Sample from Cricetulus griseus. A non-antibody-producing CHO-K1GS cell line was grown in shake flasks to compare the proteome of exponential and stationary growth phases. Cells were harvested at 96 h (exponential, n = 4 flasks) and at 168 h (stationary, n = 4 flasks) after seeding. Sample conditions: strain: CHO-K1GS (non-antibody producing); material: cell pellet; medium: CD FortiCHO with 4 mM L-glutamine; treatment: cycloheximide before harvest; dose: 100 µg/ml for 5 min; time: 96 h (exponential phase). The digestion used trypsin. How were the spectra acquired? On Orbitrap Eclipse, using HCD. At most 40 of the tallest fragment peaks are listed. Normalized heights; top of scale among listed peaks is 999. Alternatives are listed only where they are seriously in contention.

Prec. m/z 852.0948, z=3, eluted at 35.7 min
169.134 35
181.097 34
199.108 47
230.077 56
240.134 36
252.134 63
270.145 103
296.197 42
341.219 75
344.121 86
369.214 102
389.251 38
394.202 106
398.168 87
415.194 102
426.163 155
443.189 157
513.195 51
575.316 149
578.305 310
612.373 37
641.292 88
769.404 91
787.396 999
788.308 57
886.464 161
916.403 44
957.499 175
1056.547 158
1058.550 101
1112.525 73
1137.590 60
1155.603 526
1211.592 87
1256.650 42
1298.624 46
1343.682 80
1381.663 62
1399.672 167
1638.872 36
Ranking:
1. GGDNVSEEKPVVSTPTAVPDGENKK (prob. 99%)
Mods: none
Molecular formula: C107H176N30O42
Error: +2.6 ppm
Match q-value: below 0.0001
Order not shown by the fragments: G1-D3, S6-E8, P10-V11, P19-D20, G21-E22, N23-K25
What each peak is:
169.134 35 ?
181.097 34 internal TP-H2O
199.108 47 internal TP
230.077 56 b3
240.134 36 ?
252.134 63 internal PTA-H2O
270.145 103 internal PTA
296.197 42 internal PVV
341.219 75 ?
344.121 86 b4
369.214 102 internal PTAV
389.251 38 y3
394.202 106 y7(2+)
398.168 87 ?
415.194 102 a5
426.163 155 b5-NH3
443.189 157 b5
513.195 51 b6-NH3
575.316 149 y5
578.305 310 y11(2+)
612.373 37 ?
641.292 88 internal PDGENK
769.404 91 ?
787.396 999 y7
788.308 57 b8
886.464 161 y8
916.403 44 b9
957.499 175 y9
1056.547 158 y20(2+)
1058.550 101 y10
1112.525 73 b11
1137.590 60 y11-H2O
1155.603 526 y11
1211.592 87 b12
1256.650 42 y12
1298.624 46 b13
1343.682 80 y13
1381.663 62 b14-H2O
1399.672 167 b14
1638.872 36 y16